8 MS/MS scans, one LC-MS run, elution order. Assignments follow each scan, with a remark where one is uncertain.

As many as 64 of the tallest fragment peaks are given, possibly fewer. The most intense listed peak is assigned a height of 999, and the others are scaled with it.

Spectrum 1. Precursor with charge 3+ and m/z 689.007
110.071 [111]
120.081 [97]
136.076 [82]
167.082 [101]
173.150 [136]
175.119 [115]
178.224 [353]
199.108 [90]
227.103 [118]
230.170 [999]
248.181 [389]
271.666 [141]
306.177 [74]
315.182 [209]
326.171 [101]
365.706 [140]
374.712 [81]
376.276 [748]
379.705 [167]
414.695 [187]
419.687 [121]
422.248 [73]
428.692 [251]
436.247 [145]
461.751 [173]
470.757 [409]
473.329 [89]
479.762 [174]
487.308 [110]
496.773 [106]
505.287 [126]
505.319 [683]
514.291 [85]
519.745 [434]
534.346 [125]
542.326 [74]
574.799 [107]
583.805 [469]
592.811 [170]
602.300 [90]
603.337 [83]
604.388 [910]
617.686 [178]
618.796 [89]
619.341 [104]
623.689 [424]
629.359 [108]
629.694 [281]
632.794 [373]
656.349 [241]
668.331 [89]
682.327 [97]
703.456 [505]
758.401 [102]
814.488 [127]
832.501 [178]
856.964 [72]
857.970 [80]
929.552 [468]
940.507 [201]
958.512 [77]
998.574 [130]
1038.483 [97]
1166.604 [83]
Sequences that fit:
- (+229.16)-RSS(+79.97)SELS(+79.97)PEVVEK(+229.16)	0.60
- (+229.16)-RS(+79.97)SSELS(+79.97)PEVVEK(+229.16)	0.30
- (+229.16)-RSSS(+79.97)ELS(+79.97)PEVVEK(+229.16)	0.10
The doubt is over which residue is modified.
Peaks accounted for for the leading candidate:
376.276 → y1 +K(+229.16)
505.319 → y2 +E
604.388 → y3 +V
703.456 → y4 +V
832.501 → y5 +E
929.552 → y6 +P
428.692 → b5++
487.308 → y2-H2O
814.488 → y5-H2O
998.574 → y7-H3PO4
542.326 → b3-H3PO4
271.666 → b3-H3PO4++
629.359 → b4-H3PO4
315.182 → b4-H3PO4++
758.401 → b5-H3PO4
379.705 → b5-H3PO4++
419.687 → b5-H2O++
436.247 → b6-H3PO4++
1038.483 → b7-H3PO4
519.745 → b7-H3PO4++
632.794 → b9-H3PO4++
682.327 → b10-H3PO4++
656.349 → prec-H3PO4+++
199.108 → int PE-CO
227.103 → int PE
326.171 → int PEV
230.170 → tag ion

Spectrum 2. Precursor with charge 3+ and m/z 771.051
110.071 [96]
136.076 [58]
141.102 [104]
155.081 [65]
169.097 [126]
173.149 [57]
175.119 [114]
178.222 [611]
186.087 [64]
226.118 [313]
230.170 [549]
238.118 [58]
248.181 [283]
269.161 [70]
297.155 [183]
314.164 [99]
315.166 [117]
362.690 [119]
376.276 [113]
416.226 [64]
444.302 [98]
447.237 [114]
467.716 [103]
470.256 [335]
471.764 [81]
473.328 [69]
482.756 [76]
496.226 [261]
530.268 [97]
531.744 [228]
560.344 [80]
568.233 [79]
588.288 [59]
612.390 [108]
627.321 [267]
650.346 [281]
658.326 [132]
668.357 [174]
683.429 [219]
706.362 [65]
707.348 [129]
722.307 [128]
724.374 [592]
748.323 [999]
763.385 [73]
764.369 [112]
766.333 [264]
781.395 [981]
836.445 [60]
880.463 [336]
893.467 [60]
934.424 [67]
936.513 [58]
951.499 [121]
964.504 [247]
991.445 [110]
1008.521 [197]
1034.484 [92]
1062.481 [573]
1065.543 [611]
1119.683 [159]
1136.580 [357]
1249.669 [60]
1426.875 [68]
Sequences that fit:
- (+229.16)-NGS(+79.97)PTPAGALAGGAVGPPGGPGSR	0.99
Peaks accounted for:
175.119 → y1 +R
416.226 → y4 +PGS
530.268 → y6 +GG
627.321 → y7 +P
314.164 → y7++
724.374 → y8 +P
362.690 → y8++
781.395 → y9 +G
880.463 → y10 +V
951.499 → y11 +A
1008.521 → y12 +G
1065.543 → y13 +G
1136.580 → y14 +A
1249.669 → y15 +L
568.233 → b3 +(+229.16)-NGS(+79.97)
766.333 → b5 +PT
934.424 → b7 +PA
991.445 → b8 +G
1062.481 → b9 +A
706.362 → y8-H2O
707.348 → y8-NH3
763.385 → y9-H2O
764.369 → y9-NH3
470.256 → b3-H3PO4
668.357 → b5-H3PO4
748.323 → b5-H2O
836.445 → b7-H3PO4
893.467 → b8-H3PO4
964.504 → b9-H3PO4
1034.484 → a9
141.102 → int PA-CO
155.081 → int GP
169.097 → int PA
186.087 → int AGG
226.118 → int PAG
297.155 → int PAGA
230.170 → tag ion

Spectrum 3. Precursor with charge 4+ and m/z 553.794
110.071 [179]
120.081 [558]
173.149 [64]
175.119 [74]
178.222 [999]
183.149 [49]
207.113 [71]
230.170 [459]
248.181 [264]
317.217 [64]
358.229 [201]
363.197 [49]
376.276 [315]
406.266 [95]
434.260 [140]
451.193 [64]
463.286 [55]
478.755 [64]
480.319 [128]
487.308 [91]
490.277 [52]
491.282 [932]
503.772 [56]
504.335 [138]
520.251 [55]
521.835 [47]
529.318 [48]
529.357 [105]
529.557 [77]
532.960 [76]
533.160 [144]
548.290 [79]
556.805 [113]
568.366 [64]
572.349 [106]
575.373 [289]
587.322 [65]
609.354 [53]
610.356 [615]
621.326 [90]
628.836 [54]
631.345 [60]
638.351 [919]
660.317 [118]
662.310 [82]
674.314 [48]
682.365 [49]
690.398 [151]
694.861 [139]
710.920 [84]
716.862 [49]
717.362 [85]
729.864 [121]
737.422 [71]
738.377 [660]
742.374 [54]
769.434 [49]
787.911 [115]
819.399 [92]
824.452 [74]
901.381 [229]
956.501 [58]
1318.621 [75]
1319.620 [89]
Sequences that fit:
- (+229.16)-GFGFVSFERHEDAQK(+229.16)	0.99
Peaks accounted for:
376.276 → y1 +K(+229.16)
504.335 → y2 +Q
575.373 → y3 +A
690.398 → y4 +D
956.501 → y6 +HE
478.755 → y6++
556.805 → y7++ +R
621.326 → y8++ +E
694.861 → y9++ +F
738.377 → y10++ +S
787.911 → y11++ +V
434.260 → b2 +(+229.16)-GF
491.282 → b3 +G
638.351 → b4 +F
737.422 → b5 +V
824.452 → b6 +S
628.836 → b9++ +FER
819.399 → b12++ +HED
487.308 → y2-NH3
548.290 → y7-NH3++
729.864 → y10-NH3++
406.266 → a2
463.286 → a3
610.356 → a4
520.251 → int SFER
110.071 → imm H
120.081 → imm F
230.170 → tag ion

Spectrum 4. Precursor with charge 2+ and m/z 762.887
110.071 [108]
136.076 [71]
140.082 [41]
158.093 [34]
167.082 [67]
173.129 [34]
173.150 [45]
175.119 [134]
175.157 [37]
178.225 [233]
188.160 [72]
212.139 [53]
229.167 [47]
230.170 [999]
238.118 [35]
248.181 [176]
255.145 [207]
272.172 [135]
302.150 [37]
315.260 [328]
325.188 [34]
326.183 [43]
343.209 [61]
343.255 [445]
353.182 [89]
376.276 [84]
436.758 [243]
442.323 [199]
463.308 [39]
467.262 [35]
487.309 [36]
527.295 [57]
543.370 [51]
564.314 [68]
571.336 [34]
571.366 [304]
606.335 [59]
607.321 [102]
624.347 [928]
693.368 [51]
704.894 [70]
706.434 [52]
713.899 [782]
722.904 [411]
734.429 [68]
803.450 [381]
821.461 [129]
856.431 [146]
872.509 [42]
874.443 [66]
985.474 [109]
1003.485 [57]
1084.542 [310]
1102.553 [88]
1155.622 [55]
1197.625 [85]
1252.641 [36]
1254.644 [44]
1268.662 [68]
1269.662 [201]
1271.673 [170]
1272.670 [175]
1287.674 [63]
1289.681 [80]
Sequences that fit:
- (+229.16)-IVEYS(+79.97)PPSAPR	0.99
Peaks accounted for:
175.119 → y1 +R
272.172 → y2 +P
343.209 → y3 +A
527.295 → y5 +PS
624.347 → y6 +P
343.255 → b1 +(+229.16)-I
442.323 → b2 +V
571.366 → b3 +E
734.429 → b4 +Y
158.093 → y1-NH3
255.145 → y2-NH3
326.183 → y3-NH3
606.335 → y6-H2O
607.321 → y6-NH3
693.368 → y7-H3PO4
856.431 → y8-H3PO4
985.474 → y9-H3PO4
1084.542 → y10-H3PO4
803.450 → b5-H3PO4
1155.622 → b9-H3PO4
315.260 → a1
543.370 → a3
706.434 → a4
713.899 → prec-H3PO4++
353.182 → int PPSA
136.076 → imm Y
230.170 → tag ion

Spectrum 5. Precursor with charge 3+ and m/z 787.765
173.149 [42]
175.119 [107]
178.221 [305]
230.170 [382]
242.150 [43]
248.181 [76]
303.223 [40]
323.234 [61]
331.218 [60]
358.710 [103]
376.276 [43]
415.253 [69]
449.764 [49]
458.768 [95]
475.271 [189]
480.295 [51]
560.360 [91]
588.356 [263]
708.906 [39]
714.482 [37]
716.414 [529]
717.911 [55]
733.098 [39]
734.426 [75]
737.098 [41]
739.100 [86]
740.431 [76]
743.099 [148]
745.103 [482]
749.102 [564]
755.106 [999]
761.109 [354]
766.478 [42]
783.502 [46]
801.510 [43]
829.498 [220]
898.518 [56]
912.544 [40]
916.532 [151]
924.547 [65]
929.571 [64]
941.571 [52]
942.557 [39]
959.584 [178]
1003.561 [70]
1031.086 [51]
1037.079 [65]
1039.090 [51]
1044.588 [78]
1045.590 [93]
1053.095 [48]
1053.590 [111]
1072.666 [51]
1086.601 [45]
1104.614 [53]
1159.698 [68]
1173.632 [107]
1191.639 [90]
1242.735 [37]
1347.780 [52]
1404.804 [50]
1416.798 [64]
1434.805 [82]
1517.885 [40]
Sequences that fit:
- (+229.16)-TGSLQLSSTSIGTSS(+79.97)LK(+229.16)R	0.75
- (+229.16)-TGSLQLSSTSIGTS(+79.97)SLK(+229.16)R	0.20
The doubt is over which residue is modified.
Peaks accounted for for the leading candidate:
175.119 → y1 +R
323.234 → y3++ +LK(+229.16)
331.218 → b1 +(+229.16)-T
475.271 → b3 +GS
588.356 → b4 +L
716.414 → b5 +Q
829.498 → b6 +L
916.532 → b7 +S
1003.561 → b8 +S
1104.614 → b9 +T
1191.639 → b10 +S
714.482 → y4-H3PO4
801.510 → y5-H3PO4
959.584 → y7-H3PO4
480.295 → y7-H3PO4++
1072.666 → y8-H3PO4
1159.698 → y9-H3PO4
1347.780 → y11-H3PO4
1434.805 → y12-H3PO4
717.911 → y12-H3PO4++
898.518 → b7-H2O
1086.601 → b9-H2O
1173.632 → b10-H2O
303.223 → a1
560.360 → a4
755.106 → prec-H3PO4+++
242.150 → int LQ
230.170 → tag ion

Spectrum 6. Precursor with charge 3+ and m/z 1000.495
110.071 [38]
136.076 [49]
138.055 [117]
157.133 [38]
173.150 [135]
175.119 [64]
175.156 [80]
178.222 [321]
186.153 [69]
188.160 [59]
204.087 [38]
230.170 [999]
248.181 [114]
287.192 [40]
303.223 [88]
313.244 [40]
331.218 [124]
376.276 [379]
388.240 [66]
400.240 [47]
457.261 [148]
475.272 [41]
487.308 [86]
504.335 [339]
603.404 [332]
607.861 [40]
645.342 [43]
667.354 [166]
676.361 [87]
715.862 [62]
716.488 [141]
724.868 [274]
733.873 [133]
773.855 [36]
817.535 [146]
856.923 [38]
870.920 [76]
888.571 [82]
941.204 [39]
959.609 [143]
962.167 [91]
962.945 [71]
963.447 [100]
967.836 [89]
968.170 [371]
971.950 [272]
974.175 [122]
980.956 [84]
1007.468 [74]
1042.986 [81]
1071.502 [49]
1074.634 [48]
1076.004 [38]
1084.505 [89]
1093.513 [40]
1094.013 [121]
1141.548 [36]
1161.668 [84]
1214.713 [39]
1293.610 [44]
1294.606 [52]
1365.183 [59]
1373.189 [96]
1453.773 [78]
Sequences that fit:
- (+229.16)-TGSTS(+79.97)SK(+229.16)EDDYESDAATIVQK(+229.16)	0.35
- (+229.16)-TGST(+79.97)SSK(+229.16)EDDYESDAATIVQK(+229.16)	0.35
- (+229.16)-TGS(+79.97)TSSK(+229.16)EDDYESDAATIVQK(+229.16)	0.20
- (+229.16)-TGSTSS(+79.97)K(+229.16)EDDYESDAATIVQK(+229.16)	0.10
The doubt is over which residue is modified.
Peaks accounted for for the leading candidate:
376.276 → y1 +K(+229.16)
504.335 → y2 +Q
603.404 → y3 +V
716.488 → y4 +I
817.535 → y5 +T
888.571 → y6 +A
959.609 → y7 +A
1074.634 → y8 +D
1161.668 → y9 +S
1453.773 → y11 +YE
331.218 → b1 +(+229.16)-T
388.240 → b2 +G
475.272 → b3 +S
773.855 → b10++
487.308 → y2-NH3
457.261 → b3-H2O
645.342 → b5-H3PO4
667.354 → b9-H3PO4++
724.868 → b10-H3PO4++
870.920 → b12-H3PO4++
971.950 → b14-H3PO4++
1007.468 → b15-H3PO4++
1042.986 → b16-H3PO4++
1093.513 → b17-H3PO4++
303.223 → a1
967.836 → prec-H3PO4+++
136.076 → imm Y
230.170 → tag ion

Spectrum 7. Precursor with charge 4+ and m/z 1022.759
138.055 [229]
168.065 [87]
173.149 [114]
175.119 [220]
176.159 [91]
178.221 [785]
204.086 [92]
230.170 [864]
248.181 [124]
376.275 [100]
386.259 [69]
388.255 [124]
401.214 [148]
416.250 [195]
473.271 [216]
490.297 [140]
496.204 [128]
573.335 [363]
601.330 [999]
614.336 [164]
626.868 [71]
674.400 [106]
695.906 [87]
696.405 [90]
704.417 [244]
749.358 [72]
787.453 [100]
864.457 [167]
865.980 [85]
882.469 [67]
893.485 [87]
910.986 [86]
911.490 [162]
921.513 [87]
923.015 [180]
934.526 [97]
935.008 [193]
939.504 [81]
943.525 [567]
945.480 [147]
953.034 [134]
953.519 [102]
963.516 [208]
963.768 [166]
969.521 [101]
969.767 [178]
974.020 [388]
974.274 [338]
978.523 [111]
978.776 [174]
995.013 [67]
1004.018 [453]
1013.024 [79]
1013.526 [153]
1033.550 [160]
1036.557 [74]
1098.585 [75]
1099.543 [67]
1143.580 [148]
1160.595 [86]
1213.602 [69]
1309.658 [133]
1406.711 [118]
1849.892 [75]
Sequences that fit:
- (+229.16)-WGQPPSPT(+79.97)PVPRPPDADPNTPS(+79.97)PK(+229.16)PLEGRPER	0.75
- (+229.16)-WGQPPS(+79.97)PTPVPRPPDADPNTPS(+79.97)PK(+229.16)PLEGRPER	0.10
The doubt is over which residue is modified.
Peaks accounted for for the leading candidate:
175.119 → y1 +R
401.214 → y3 +PE
614.336 → y5 +GR
953.519 → y8 +PLE
704.417 → y10++ +PK(+229.16)
416.250 → b1 +(+229.16)-W
473.271 → b2 +G
601.330 → b3 +Q
882.469 → b6 +PPS
695.906 → y10-NH3++
787.453 → y12-H3PO4++
943.525 → y15-H3PO4++
1036.557 → y17-H3PO4++
1309.658 → y21-NH3++
864.457 → b6-H2O
910.986 → b15-H3PO4++
1004.018 → b17-H3PO4++
388.255 → a1
573.335 → a3
496.204 → int PPDAD
230.170 → tag ion
696.405 → y10-NH3++ 13C
911.490 → b15-H3PO4++ 13C

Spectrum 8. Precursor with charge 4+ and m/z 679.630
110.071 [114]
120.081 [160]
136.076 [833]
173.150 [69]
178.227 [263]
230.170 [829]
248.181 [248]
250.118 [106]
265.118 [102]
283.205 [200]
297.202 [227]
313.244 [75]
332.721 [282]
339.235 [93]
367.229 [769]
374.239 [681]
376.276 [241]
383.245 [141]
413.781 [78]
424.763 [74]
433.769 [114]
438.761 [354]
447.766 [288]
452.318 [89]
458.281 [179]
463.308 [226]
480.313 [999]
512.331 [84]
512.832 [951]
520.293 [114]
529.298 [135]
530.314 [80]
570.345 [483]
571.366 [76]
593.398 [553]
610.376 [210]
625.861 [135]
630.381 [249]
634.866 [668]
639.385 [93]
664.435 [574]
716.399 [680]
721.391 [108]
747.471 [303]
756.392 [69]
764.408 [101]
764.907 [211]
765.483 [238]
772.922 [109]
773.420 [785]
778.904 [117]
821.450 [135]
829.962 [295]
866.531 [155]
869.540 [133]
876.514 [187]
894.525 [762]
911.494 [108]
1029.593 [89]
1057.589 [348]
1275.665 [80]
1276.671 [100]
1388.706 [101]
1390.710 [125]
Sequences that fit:
- (+229.16)-HIIATEYLNYEDGK(+229.16)FSK(+229.16)	0.99
Peaks accounted for:
376.276 → y1 +K(+229.16)
463.308 → y2 +S
610.376 → y3 +F
512.832 → y5++ +GK(+229.16)
570.345 → y6++ +D
634.866 → y7++ +E
716.399 → y8++ +Y
773.420 → y9++ +N
829.962 → y10++ +L
911.494 → y11++ +Y
367.229 → b1 +(+229.16)-H
480.313 → b2 +I
593.398 → b3 +I
297.202 → b3++
664.435 → b4 +A
332.721 → b4++
765.483 → b5 +T
383.245 → b5++
894.525 → b6 +E
447.766 → b6++
1057.589 → b7 +Y
529.298 → b7++
625.861 → y7-H2O++
764.408 → y9-H2O++
764.907 → y9-NH3++
821.450 → y10-NH3++
747.471 → b5-H2O
374.239 → b5-H2O++
876.514 → b6-H2O
438.761 → b6-H2O++
520.293 → b7-H2O++
339.235 → a1
452.318 → a2
866.531 → a6
1029.593 → a7
530.314 → int DGK(+229.16)
110.071 → imm H
120.081 → imm F
136.076 → imm Y
230.170 → tag ion

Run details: Taxon: Mus musculus. Phosphoproteomic comparison of IRE1 knockout mouse embryonic fibroblasts with knockout cells re-expressing HA-tagged IRE1, grown in 25 mM glucose medium. Biological replicates of both genotypes were TMT-labelled, pooled and analysed in a single multiplexed run after phosphopeptide enrichment. Lysis, trypsin digestion, TMT labelling, pooling, Fe-NTA phosphopeptide enrichment; nanoLC C18 180 min gradient on Orbitrap Fusion Lumos, DDA with HCD MS2 in Orbitrap. Experimental condition: strain: mouse embryonic fibroblasts; material: cells; medium: 25 mM glucose medium; extract: Fe-NTA phosphopeptide enrichment; mixed genotypes: IRE1 knockout and IRE1 knockout with IRE1-HA re-expression. The proteins were cleaved with trypsin. Tandem mass spectra were obtained on Orbitrap Fusion Lumos by means of HCD fragmentation.